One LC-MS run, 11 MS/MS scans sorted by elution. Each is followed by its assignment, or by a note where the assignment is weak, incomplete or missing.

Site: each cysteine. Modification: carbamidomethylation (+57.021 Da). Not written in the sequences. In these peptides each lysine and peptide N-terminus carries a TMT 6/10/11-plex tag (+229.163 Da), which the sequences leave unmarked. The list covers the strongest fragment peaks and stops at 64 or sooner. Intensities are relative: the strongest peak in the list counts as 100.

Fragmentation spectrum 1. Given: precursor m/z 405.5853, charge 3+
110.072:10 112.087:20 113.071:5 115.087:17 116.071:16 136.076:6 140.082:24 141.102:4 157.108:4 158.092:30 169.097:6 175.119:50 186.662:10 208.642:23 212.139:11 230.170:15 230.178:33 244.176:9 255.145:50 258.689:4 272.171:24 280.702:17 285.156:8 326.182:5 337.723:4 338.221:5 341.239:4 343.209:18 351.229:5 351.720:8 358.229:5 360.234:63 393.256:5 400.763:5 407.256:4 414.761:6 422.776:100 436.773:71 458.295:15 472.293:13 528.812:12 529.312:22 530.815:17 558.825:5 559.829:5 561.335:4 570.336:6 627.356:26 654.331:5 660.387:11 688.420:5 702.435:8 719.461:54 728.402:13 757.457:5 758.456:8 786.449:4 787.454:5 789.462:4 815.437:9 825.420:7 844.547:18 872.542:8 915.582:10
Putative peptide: none found

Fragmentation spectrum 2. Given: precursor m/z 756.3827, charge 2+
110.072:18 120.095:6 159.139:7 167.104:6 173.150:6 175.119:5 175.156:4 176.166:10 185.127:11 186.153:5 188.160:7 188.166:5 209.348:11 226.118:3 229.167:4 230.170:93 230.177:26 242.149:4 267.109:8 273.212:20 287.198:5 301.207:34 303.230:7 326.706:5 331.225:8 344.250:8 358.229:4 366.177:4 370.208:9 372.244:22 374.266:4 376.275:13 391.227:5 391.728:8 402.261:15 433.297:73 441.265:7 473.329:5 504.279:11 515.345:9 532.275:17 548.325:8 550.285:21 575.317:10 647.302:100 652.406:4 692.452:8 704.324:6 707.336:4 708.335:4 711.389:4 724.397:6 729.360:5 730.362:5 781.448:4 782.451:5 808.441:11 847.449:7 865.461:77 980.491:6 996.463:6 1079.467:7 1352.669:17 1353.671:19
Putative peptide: no reliable match

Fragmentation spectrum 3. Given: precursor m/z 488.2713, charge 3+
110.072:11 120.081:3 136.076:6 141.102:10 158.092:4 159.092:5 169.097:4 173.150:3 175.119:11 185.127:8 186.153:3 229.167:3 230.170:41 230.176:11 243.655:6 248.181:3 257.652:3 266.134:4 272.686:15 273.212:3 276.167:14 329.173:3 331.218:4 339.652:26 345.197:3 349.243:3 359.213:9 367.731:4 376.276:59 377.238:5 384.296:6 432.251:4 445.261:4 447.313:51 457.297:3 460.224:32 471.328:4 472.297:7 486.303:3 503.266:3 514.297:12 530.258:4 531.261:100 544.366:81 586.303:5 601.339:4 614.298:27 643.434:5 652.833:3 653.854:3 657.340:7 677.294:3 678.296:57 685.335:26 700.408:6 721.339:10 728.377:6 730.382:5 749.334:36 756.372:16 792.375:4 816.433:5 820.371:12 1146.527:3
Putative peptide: DDAM(+15.99)AAVPAK, very high
Labelled peaks: y1 376.276; y2 447.313; y3 544.366; y3++ 272.686; y4 643.434; b1 345.197; b2 460.224; b3 531.261; b4 678.296; b5 749.334; b6 820.371; b4-CH4SO 614.298; b5-CH4SO 685.335; b6-CH4SO 756.372; a3 503.266; a5 721.339; a6 792.375; int(PA-CO) 141.102; int(PA) 169.097; tag ion 230.170

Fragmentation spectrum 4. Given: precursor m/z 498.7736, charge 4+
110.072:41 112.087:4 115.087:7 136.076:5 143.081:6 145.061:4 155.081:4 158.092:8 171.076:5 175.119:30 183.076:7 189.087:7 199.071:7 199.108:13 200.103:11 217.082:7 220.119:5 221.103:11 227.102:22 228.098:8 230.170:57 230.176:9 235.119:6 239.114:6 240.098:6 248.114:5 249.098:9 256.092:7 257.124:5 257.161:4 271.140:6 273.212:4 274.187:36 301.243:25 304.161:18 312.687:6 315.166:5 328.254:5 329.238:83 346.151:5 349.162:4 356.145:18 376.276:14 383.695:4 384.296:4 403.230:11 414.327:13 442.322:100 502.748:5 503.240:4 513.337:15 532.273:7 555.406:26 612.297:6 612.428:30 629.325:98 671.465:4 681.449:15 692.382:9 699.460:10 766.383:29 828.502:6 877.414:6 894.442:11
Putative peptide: VILGSEAAQQHPEEVR, very high
Labelled peaks: y1 175.119; y2 274.187; y3 403.230; y4 532.273; y5 629.325; y5++ 315.166; y6 766.383; y6++ 383.695; y7 894.442; b1 329.238; b2 442.322; b3 555.406; b4 612.428; b5 699.460; b6 828.502; y1-NH3 158.092; y2-NH3 257.161; y5-NH3 612.297; y7-NH3 877.414; y8-H2O++ 502.748; y8-NH3++ 503.240; b5-H2O 681.449; a1 301.243; a2 414.327; a5 671.465; int(AA-CO) 115.087; int(AA) 143.081; int(GS) 145.061; int(SE-CO) 189.087; int(SE-H2O) 199.071; int(PE-CO) 199.108; int(AQ) 200.103; int(SE) 217.082; int(PE) 227.102; int(HP) 235.119; int(QQ) 257.124; int(AAQ) 271.140; int(PEE) 356.145; imm H 110.072; imm R-NH3 112.087; tag ion 230.170

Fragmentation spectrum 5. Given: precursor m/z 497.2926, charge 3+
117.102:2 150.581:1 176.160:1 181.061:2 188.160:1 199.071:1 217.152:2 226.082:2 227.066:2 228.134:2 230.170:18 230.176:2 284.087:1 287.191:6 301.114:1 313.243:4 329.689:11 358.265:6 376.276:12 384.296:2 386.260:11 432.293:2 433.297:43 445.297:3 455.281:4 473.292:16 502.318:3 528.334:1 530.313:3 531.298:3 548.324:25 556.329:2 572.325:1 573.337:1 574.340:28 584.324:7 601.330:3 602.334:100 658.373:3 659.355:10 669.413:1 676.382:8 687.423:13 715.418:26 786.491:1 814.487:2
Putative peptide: GRGSAQRDGK, low
Labelled peaks: y1 376.276; y2 433.297; y2++ 217.152; y3 548.324; b1 287.191; y1-H2O 358.265; y3-H2O 530.313; y3-NH3 531.298; tag ion 230.170

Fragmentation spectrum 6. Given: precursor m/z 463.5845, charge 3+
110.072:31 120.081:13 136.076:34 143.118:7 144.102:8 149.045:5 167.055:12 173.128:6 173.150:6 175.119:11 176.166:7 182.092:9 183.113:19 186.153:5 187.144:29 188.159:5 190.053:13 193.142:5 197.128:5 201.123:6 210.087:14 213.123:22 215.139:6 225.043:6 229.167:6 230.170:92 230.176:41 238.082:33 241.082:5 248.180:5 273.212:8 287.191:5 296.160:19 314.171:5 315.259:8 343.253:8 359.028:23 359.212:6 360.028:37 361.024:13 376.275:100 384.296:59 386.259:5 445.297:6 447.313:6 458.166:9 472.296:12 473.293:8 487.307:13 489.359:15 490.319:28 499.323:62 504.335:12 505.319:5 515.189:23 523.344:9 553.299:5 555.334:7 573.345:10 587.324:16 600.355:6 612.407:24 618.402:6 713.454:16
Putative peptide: not identified

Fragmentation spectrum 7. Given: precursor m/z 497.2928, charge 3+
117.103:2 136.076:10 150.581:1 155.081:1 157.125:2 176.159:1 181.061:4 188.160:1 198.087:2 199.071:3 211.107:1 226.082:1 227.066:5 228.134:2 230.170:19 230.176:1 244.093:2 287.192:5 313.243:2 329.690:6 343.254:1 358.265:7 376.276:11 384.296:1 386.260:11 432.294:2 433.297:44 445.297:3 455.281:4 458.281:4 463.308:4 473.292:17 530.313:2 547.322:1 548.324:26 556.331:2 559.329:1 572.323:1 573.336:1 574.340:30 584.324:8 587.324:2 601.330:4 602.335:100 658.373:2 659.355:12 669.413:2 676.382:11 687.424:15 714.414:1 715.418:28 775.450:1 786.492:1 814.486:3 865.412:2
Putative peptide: GRGSAQRDGK, low
Labelled peaks: y1 376.276; y2 433.297; y3 548.324; b1 287.192; y1-H2O 358.265; y3-H2O 530.313; tag ion 230.170

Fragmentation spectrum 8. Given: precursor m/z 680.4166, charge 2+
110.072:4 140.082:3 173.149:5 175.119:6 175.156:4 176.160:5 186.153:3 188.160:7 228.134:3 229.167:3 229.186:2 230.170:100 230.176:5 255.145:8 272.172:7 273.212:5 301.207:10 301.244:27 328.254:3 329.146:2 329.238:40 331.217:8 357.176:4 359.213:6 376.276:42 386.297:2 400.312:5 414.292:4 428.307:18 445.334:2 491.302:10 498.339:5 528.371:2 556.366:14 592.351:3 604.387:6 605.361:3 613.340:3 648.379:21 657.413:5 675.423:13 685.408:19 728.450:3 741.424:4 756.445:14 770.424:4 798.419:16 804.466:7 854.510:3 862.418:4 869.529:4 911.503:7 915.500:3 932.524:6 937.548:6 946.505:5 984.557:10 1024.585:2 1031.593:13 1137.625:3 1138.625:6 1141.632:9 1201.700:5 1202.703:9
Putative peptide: VVQEALDK, very high
Labelled peaks: y1 376.276; y2 491.302; y3 604.387; y4 675.423; y5 804.466; y6 932.524; y7 1031.593; b1 329.238; b2 428.307; b3 556.366; b4 685.408; b5 756.445; b6 869.529; b7 984.557; y4-H2O 657.413; y6-NH3 915.500; a1 301.244; a2 400.312; a3 528.371; a5 728.450; int(VQ) 228.134; int(QEA) 329.146; int(VQE) 357.176; tag ion 230.170

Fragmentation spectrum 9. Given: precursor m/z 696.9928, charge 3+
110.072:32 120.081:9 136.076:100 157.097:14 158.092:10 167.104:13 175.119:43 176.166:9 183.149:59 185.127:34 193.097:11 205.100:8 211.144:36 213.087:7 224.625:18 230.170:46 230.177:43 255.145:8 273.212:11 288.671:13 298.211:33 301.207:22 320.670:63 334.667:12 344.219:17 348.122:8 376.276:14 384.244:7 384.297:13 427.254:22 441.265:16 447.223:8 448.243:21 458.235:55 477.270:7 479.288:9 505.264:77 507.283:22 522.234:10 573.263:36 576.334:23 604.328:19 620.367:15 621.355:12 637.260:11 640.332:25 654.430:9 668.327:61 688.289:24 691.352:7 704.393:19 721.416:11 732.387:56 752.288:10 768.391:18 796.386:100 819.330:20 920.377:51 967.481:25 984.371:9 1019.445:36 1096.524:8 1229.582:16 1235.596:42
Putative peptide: AM(+15.99)GYQPLVTMDDAM(+15.99)ER, very high
Labelled peaks: y1 175.119; y4 522.234; y5 637.260; y6 752.288; y8 984.371; b1 301.207; b2 448.243; b3 505.264; b4 668.327; b5 796.386; y1-NH3 158.092; y4-CH4SO 458.235; y5-CH4SO 573.263; y6-CH4SO 688.289; y7-CH4SO 819.330; y8-CH4SO 920.377; y9-CH4SO 1019.445; y11-CH4SO 1229.582; b2-CH4SO 384.244; b3-CH4SO 441.265; b4-CH4SO 604.328; b5-CH4SO 732.387; a1 273.212; a3 477.270; a4 640.332; a5 768.391; int(TMD) 348.122; imm Y 136.076; tag ion 230.170

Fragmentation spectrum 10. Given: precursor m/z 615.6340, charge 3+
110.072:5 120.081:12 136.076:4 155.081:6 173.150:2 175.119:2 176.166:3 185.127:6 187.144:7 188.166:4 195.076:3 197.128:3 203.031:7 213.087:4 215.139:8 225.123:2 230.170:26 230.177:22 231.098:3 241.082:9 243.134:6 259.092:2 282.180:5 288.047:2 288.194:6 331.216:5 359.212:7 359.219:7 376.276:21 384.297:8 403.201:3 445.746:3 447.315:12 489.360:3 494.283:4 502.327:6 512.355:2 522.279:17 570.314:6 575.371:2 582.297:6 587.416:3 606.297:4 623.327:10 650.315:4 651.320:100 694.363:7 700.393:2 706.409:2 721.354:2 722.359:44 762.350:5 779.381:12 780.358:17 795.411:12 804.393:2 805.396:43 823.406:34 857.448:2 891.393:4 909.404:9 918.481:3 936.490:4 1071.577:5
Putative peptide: no reliable match

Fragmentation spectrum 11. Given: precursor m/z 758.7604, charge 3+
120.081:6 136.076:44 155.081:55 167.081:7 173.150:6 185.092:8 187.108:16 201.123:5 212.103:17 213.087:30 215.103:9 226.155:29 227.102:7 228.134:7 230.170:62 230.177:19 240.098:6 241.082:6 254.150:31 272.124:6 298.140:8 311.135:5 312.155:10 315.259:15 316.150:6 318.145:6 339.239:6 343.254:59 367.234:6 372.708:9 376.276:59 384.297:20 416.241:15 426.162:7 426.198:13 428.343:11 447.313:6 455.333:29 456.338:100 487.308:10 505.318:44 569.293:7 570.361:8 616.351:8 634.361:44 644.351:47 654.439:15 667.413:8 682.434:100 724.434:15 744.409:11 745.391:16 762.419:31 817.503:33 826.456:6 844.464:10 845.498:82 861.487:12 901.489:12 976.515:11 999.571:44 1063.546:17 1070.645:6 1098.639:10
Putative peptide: LLPEYPGVLSDVQEEK, very high
Labelled peaks: y1 376.276; y2 505.318; y3 634.361; y4 762.419; y5 861.487; y6 976.515; y7 1063.546; b1 343.254; b2 456.338; b4 682.434; b5 845.498; b7 999.571; b8 1098.639; y2-H2O 487.308; y3-H2O 616.351; y4-H2O 744.409; y4-NH3 745.391; y4-H2O++ 372.708; y5-NH3 844.464; a1 315.259; a2 428.343; a4 654.439; a5 817.503; a8 1070.645; int(PG) 155.081; int(DV-CO) 187.108; int(LS) 201.123; int(DV) 215.103; int(PE) 227.102; int(VQ) 228.134; int(PGV) 254.150; int(LSD-H2O) 298.140; int(LSD) 316.150; int(YPG) 318.145; int(PGVL) 367.234; int(PGVLSD) 569.293; imm Y 136.076; tag ion 230.170

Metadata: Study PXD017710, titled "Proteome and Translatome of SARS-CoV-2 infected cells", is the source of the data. The material is from Homo sapiens. Conditions of this sample: run type: fraction series; material: cells; fraction: 3. Proteins were digested with trypsin. These are HCD spectra acquired on Q Exactive HF.